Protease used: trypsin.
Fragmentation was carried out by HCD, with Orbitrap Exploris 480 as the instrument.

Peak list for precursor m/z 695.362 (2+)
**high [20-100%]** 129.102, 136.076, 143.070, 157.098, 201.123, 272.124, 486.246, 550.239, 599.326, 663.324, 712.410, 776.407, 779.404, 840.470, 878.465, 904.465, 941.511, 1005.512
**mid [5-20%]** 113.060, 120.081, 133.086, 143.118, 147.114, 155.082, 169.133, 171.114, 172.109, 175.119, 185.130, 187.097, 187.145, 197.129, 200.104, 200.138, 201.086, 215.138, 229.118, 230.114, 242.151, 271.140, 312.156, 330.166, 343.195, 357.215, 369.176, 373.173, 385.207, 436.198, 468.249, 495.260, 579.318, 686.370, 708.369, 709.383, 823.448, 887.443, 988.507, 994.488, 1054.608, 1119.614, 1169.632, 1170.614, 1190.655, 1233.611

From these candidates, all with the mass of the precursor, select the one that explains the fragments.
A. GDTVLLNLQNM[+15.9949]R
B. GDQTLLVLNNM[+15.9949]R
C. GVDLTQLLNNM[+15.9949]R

C, that is, GVDLTQLLNNM[+15.9949]R.

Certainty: near certain, 99%
Assignments: a2 (129.102) | b2 (157.098) | y1 (175.119) | int(LT-CO) (187.145) | int(LT-H2O) (197.129) | int(DL-CO) (201.123) | int(LT) (215.138) | int(DL) (229.118) | int(TQ) (230.114) | int(QL) (242.151) | b3 (272.124) | int(DLT-H2O) (312.156) | int(DLT) (330.166) | int(LTQ) (343.195) | a4 (357.215) | b4 (385.207) | y3 (436.198) | b5-H2O (468.249) | y4 (550.239) | y5-CH4SO (599.326) | y5 (663.324) | b7-H2O (709.383) | y6-CH4SO (712.410) | y6 (776.407) | b8-NH3 (823.448) | y7-CH4SO (840.470) | y7-NH3 (887.443) | y7 (904.465) | y8-CH4SO (941.511) | y8 (1005.512) | y10-CH4SO (1169.632)